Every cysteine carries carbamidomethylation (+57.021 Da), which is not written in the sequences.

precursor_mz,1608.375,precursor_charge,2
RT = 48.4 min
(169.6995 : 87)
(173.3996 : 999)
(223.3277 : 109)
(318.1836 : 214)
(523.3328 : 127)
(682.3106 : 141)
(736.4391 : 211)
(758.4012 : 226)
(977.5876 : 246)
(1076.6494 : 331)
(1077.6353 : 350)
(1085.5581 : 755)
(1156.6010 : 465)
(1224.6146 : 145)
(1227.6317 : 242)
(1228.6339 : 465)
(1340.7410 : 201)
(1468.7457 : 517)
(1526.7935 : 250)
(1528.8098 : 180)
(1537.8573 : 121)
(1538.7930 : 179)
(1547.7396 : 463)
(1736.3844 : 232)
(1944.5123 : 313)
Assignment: AAPIGIGGVQIVPTNTSIWLAAPTGLEGQLDR
Assignment confidence: 90%
PTMs: none
Elemental formula: C144H235N39O44
Monoisotopic mass: 3214.7350 Da
Share of listed intensity explained: 40%
Cleavages seen: 9 of 31
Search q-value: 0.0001
Source protein: Uncharacterized protein (FEAC_30370, A0A0D8FPM5)
Position in protein: 581-612
Protein's organism: Ferrimicrobium acidiphilum
Precursor neutral mass: 3214.735 Da
Fragment matches: b6 = 523.3328 | b9 = 736.4391 | b11 = 977.5876 | b12 = 1076.6494 | y10 = 1085.5581 | y11 = 1156.6010 | y12 = 1227.6317 | y13 = 1340.7410 | y14 = 1526.7935 | y30-NH3²⁺ = 1528.8098

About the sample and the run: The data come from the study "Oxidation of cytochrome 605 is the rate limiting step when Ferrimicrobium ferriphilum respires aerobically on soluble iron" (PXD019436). The sample originates from Ferrimicrobium acidiphilum DSM 19497. Conditions of this sample: run type: fraction series; strain: DSM 19497; material: cells; fraction: basic reverse phase fraction 04. The digest was prepared with trypsin. Note that the data were acquired on Orbitrap Fusion with HCD fragmentation.